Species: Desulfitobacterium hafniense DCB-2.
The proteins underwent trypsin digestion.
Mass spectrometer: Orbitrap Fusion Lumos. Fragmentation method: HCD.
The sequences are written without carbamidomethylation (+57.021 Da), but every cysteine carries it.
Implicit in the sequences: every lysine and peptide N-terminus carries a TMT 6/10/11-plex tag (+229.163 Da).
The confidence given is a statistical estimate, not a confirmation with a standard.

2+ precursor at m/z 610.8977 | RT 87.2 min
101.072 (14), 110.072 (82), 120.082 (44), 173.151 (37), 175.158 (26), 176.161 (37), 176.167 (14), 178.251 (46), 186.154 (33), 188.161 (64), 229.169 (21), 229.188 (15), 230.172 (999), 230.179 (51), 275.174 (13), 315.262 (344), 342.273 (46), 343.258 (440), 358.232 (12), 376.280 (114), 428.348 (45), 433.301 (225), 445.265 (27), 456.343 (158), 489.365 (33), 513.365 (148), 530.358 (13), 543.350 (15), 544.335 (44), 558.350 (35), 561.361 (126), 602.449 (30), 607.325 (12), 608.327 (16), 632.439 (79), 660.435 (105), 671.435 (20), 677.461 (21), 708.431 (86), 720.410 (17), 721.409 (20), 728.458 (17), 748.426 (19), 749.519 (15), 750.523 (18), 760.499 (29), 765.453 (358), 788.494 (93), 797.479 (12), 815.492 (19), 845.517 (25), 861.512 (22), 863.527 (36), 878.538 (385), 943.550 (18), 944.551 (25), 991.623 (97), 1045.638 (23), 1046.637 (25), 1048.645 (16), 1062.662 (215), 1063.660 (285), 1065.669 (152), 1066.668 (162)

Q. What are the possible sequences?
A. IIGFQGK
Posterior probability: 99%

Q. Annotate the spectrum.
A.
376.280,y1
433.301,y2
561.361,y3
708.431,y4
765.453,y5
878.538,y6
343.258,b1
456.343,b2
513.365,b3
660.435,b4
788.494,b5
845.517,b6
543.350,y3-H2O
544.335,y3-NH3
748.426,y5-NH3
861.512,y6-NH3
315.262,a1
428.348,a2
632.439,a4
760.499,a5
101.072,imm(Q)
120.082,imm(F)
230.172,tag ion